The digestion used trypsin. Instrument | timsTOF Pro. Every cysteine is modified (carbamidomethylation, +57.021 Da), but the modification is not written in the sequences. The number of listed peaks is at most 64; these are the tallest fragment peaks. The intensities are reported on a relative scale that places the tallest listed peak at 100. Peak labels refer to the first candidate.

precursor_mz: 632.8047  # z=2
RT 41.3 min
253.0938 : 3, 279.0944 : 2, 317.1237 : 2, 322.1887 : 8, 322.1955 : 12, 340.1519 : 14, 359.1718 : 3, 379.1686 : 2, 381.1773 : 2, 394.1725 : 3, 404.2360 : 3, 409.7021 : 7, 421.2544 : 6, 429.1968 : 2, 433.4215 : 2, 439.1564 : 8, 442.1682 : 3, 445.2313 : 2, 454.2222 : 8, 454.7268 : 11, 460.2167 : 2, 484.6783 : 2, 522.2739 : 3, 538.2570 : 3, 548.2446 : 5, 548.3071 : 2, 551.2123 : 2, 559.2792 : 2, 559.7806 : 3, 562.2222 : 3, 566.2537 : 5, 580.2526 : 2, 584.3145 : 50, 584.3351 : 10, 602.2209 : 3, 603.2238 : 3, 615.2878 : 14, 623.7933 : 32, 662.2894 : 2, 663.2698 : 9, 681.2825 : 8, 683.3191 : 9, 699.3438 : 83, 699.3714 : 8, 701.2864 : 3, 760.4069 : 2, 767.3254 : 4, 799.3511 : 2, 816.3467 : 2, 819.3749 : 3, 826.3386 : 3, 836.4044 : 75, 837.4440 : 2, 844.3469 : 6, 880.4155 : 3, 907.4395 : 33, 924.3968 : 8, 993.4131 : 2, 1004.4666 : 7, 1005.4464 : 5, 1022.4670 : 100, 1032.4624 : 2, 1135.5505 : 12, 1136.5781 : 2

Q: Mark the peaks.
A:
| m/z | ion |
|---|---|
| 1022.4670 | y8 |
| 699.3438 | y5 |
| 836.4044 | y6 |
| 584.3145 | y4 |
| 907.4395 | y7 |
| 623.7933 | precursor-H2O²⁺ |
| 340.1519 | b3-H2O |
| 1135.5505 | y9 |
| 663.2698 | b6-H2O |
| 439.1564 | int(DAHD) |
| 322.1887 | y2 |
| 681.2825 | b6 |
| 454.2222 | y7²⁺ |
| 409.7021 | y6-H2O²⁺ |
| 421.2544 | y3 |
| 844.3469 | b7 |
| 566.2537 | b5 |
| 548.2446 | b5-H2O |
| 1005.4464 | y8-NH3 |
| 819.3749 | y6-NH3 |
| 253.0938 | int(HD) |
| 826.3386 | b7-H2O |
| 559.7806 | y9-H2O²⁺ iso1 |
| 538.2570 | a5 |
| 559.2792 | y9-H2O²⁺ |
| 816.3467 | a7 |
| 429.1968 | b4 |
| 279.0944 | int(DY) |

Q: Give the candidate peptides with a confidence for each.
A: EIDAHDYVFR (confident)

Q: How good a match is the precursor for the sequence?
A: Compared with the calculated m/z (632.8015), the error amounts to +5.1 ppm.

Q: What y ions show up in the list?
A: y2, y3, y4, y5, y6, y7, y8 and y9.

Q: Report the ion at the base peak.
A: Identity of m/z 1022.4670: y8 - the last 8 residues (DAHDYVFR), charge 1+.

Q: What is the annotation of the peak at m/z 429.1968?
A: m/z 429.1968 = b4; the first 4 residues (EIDA), charge 1+.